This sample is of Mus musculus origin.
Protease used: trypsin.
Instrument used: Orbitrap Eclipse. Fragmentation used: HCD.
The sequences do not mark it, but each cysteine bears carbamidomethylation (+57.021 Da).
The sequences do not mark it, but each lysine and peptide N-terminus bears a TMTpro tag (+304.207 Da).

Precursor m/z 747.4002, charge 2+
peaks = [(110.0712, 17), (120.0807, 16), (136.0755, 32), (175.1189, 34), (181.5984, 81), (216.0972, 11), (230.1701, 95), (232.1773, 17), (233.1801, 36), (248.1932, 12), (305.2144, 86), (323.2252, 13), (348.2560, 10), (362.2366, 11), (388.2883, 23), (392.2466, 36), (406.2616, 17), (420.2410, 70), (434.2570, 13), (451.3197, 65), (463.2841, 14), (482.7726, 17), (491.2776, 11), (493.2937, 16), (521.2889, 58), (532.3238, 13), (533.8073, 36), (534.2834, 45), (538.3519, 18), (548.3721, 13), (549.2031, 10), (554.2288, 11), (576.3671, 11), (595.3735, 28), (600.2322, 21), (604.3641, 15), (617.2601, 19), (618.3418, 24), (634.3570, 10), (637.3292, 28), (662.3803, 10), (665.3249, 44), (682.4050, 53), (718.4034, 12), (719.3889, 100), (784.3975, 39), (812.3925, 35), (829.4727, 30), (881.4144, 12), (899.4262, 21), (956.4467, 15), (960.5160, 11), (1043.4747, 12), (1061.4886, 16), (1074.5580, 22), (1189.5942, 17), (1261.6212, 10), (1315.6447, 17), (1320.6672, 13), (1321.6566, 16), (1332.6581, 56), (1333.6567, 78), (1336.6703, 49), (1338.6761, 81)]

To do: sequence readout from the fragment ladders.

The precursor at m/z 747.4002, charge 2+, has a neutral mass of 1492.786 Da.

y-ion series, C-terminus onward, starting at 19.018 (water plus a proton):
y1 451.3197: +432.3019 = K(+304.21)
y2 538.3519: +87.0322 = S
y3 595.3735: +57.0216 = G
y4 682.4050: +87.0315 = S
y5 829.4727: +147.0677 = F
y6 960.5160: +131.0433 = M
y7 1074.5580: +114.0420 = N
Gap between the last y ion and the whole peptide (MH+): 419.24 = D with the terminal +304.21

b ions read from the N-terminal end; the starting point is a proton (1.007):
b1 420.2410: +419.2337 = D with the terminal +304.21
b2 534.2834: +114.0424 = N
b3 665.3249: +131.0415 = M
b4 812.3925: +147.0676 = F
b5 899.4262: +87.0337 = S
b6 956.4467: +57.0205 = G
b7 1043.4747: +87.0280 = S
Gap between the last b ion and the whole peptide (MH+, less water): 432.31 = K(+304.21)

Result: DNMFSGSK, 1492.784 Da (calculated).

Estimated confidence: 99%
Ions assigned:
305.2144	intact tag
420.2410	b1
451.3197	y1
682.4050	y4
534.2834	b2
665.3249	b3
784.3975	a4
392.2466	a1
812.3925	b4
829.4727	y5
595.3735	y3
637.3292	a3
1074.5580	y7
899.4262	b5
538.3519	y2
120.0807	Imm-F
956.4467	b6
1043.4747	b7
881.4144	b5-H2O
960.5160	y6